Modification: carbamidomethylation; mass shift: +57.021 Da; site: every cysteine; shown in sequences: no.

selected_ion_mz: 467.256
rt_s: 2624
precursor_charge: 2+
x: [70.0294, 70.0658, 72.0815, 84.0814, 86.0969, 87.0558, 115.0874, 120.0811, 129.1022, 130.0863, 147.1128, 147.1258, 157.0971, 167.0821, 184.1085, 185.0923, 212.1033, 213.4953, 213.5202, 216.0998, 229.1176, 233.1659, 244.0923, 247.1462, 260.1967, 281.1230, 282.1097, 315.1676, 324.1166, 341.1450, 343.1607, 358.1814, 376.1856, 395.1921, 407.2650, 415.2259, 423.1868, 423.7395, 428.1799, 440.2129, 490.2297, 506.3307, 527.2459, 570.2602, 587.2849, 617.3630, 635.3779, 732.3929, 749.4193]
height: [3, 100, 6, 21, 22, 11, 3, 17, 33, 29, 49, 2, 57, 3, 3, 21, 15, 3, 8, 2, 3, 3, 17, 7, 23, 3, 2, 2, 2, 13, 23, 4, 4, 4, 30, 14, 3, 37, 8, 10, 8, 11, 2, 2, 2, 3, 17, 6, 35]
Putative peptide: SPNEVFLK [99%]
Elemental formula: C43H68N10O13
Explained intensity: 94%
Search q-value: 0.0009
Observed mass: 932.497 Da
Order not fixed by the main ion series: none
Fragment annotation: 70.0658 imm. P, 72.0815 imm. V, 84.0814 imm. K-NH3, 86.0969 imm. L/I, 87.0558 imm. N, 120.0811 imm. F, 129.1022 y(1)-H2O, 130.0863 y(1)-NH3, 147.1128 y(1), 157.0971 a(2), 167.0821 b(2)-H2O, 184.1085 internal-PN-CO, 185.0923 b(2), 212.1033 internal-PN, 216.0998 internal-NE-CO, 229.1176 internal-EV, 244.0923 internal-NE, 247.1462 internal-VF, 260.1967 y(2), 281.1230 b(3)-H2O, 282.1097 b(3)-NH3, 341.1450 internal-PNE, 343.1607 internal-NEV, 376.1856 internal-EVF, 407.2650 y(3), 415.2259 y(7)-NH3++, 423.7395 y(7)++, 428.1799 b(4), 440.2129 internal-PNEV, 490.2297 internal-NEVF, 506.3307 y(4), 527.2459 b(5), 587.2849 internal-PNEVF, 617.3630 y(5)-H2O, 635.3779 y(5), 732.3929 y(6)-NH3, 749.4193 y(6)

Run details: This one is from Dreissena polymorpha. The proteins underwent trypsin digestion. Instrument | Q Exactive HF.